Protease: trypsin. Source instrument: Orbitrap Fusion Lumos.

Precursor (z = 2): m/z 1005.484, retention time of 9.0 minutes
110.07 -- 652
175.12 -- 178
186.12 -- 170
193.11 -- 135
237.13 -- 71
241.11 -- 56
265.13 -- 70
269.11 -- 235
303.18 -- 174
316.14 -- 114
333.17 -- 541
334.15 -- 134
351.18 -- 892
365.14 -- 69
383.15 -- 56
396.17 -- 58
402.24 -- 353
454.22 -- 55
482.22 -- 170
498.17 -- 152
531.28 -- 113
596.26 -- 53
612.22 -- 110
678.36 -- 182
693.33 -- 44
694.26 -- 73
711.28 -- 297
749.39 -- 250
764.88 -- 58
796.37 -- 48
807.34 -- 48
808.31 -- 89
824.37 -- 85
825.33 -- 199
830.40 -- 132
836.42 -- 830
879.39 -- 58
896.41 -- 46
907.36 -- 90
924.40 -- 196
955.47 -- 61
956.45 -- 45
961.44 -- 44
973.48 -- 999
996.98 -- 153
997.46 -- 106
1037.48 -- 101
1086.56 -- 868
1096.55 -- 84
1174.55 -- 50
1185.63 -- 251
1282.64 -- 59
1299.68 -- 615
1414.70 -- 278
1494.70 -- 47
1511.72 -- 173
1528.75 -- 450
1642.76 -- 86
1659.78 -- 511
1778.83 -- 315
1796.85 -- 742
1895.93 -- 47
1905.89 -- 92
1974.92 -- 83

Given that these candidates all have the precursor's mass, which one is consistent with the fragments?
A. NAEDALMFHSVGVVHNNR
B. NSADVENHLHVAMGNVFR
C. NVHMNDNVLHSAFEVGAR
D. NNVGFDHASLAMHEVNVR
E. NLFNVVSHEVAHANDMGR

The answer is C. Matched fragment ions of the b and y series: 2 for A, 2 for B, 25 for C, 3 for D and 3 for E.

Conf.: 0.99
What each peak is:
110.07  H immonium
175.12  y1
186.12  a2
237.13  int(VH)
241.11  int(HM-28)
269.11  int(HM)
303.18  y3
333.17  b3-18
334.15  b3-17
351.18  b3
383.15  int(HMN)
402.24  y4
454.22  a4
482.22  b4
498.17  int(HMND)
531.28  y5
596.26  b5
678.36  y6
694.26  b6-17
711.28  b6
749.39  y7
764.88  y14^2
808.31  b7-17
825.33  b7
830.40  y15^2
836.42  y8
896.41  a8
907.36  b8-17
924.40  b8
955.47  y9-18
956.45  y9-17
973.48  y9
996.98  prec-17^2
1037.48  b9
1086.56  y10
1185.63  y11
1282.64  y12-17
1299.68  y12
1414.70  y13
1511.72  y14-17
1528.75  y14
1642.76  y15-17
1659.78  y15
1778.83  y16-18
1796.85  y16
1895.93  y17